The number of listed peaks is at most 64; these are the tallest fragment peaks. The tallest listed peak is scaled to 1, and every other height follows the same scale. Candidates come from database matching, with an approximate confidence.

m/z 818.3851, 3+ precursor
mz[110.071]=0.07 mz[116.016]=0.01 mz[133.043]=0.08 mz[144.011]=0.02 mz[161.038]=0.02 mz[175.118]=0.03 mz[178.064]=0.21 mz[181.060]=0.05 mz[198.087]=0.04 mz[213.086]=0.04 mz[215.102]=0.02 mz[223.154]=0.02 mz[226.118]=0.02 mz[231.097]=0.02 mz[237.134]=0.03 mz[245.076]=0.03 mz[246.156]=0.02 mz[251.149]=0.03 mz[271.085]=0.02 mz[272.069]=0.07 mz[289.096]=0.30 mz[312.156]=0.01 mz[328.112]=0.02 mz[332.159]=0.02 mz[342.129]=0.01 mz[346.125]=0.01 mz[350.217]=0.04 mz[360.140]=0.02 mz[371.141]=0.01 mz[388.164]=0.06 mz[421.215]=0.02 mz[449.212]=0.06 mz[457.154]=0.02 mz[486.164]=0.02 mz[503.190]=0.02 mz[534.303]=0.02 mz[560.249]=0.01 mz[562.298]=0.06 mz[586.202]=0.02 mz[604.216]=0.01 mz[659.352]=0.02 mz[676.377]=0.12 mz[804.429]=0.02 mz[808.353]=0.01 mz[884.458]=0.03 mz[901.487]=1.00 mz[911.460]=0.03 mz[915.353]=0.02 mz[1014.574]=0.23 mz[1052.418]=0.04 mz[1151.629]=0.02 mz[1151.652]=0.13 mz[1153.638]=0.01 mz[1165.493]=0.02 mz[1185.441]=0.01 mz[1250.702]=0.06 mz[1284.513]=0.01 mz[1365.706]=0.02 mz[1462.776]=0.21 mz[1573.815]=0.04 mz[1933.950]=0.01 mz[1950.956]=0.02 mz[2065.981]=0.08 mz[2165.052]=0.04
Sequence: C[+57.0215]QVDETEEPDVHLPQPYAVAR
Est. probability: 99%
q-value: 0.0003
Interpreted peaks: H immonium = 110.071; a1+ = 133.043; y1+ = 175.118; internal PD = 213.086; internal VD = 215.102; internal HL-CO = 223.154; internal PQ = 226.118; internal ET = 231.097; internal VH = 237.134; internal DE = 245.076; y2+ = 246.156; internal HL = 251.149; b2-H2O+ = 271.085; b2-NH3+ = 272.069; b2+ = 289.096; internal PDV = 312.156; internal DET-H2O = 328.112; internal PYA = 332.159; internal EPD = 342.129; internal DET = 346.125; internal VHL = 350.217; internal ETE = 360.140; b3-NH3+ = 371.141; b3+ = 388.164; internal PDVH = 449.212; b4-NH3+ = 486.164; b4+ = 503.190; y5-NH3+ = 562.298; y6-NH3+ = 659.352; y6+ = 676.377; y7+ = 804.429; y8-NH3+ = 884.458; y8+ = 901.487; y16++ = 911.460; y9+ = 1014.574; y10+ = 1151.629; b10-H2O+ = 1185.441; y11+ = 1250.702; b11-H2O+ = 1284.513; y13+ = 1462.776; y14-H2O+ = 1573.815; y17+ = 1950.956; y18+ = 2065.981; y19+ = 2165.052

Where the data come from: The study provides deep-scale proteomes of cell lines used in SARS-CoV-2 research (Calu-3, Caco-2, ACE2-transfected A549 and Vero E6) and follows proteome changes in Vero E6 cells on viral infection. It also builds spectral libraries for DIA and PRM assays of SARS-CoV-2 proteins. Digestion protease: trypsin. The measurements were made on Orbitrap Fusion Lumos.